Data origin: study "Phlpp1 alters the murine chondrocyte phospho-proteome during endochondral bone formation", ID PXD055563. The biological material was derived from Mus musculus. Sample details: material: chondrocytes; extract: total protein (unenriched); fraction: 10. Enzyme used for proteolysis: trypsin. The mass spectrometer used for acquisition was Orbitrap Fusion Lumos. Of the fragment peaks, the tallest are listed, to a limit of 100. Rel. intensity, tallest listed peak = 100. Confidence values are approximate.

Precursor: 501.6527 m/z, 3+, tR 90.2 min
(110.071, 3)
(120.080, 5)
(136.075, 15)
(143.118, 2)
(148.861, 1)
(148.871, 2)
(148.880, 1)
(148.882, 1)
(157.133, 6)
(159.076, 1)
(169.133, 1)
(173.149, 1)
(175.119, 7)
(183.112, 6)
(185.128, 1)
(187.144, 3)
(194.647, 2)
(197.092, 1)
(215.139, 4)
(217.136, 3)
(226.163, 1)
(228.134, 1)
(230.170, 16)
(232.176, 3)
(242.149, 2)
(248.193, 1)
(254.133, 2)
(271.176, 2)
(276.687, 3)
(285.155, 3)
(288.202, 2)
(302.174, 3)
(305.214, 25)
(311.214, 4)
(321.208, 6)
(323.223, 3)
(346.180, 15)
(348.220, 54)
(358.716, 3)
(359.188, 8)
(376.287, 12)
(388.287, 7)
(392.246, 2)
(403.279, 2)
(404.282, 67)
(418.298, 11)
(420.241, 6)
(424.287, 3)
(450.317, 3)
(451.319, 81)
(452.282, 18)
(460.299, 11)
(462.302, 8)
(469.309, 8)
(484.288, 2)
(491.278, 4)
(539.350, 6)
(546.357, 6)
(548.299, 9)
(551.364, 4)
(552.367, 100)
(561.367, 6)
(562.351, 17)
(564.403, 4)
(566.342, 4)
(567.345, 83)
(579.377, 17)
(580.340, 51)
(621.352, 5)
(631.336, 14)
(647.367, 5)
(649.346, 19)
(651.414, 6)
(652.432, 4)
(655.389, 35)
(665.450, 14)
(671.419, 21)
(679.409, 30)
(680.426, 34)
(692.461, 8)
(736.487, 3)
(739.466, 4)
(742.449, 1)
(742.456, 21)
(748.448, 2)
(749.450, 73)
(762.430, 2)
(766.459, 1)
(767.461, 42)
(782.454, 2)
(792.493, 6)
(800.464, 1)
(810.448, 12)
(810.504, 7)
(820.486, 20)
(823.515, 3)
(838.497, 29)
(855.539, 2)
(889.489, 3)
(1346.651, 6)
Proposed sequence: (+304.21)-VYLSAITK(+304.21) (99%)
Calculated mass: 1501.9365 Da; Precursor mass error: -0.2 ppm; Matched intensity: 53%; Bonds covered: 7 of 7; From protein: WASH complex subunit 5 (Washc5, Q8C2E7); Precursor neutral mass: 1501.936 Da
Peak assignments: 136.075 imm Y; 157.133 AI-CO internal; 159.076 SA internal; 185.128 AI internal; 187.144 IT-CO internal; 215.139 IT internal; 226.163 y1++; 276.687 y2++; 305.214 tag ion; 376.287 a1; 404.282 b1; 451.319 y1; 539.350 a2; 552.367 y2; 567.345 b2; 652.432 a3; 665.450 y3; 680.426 b3; 736.487 y4; 739.466 a4; 749.450 b4-H2O; 767.461 b4; 810.504 a5; 820.486 b5-H2O; 823.515 y5; 838.497 b5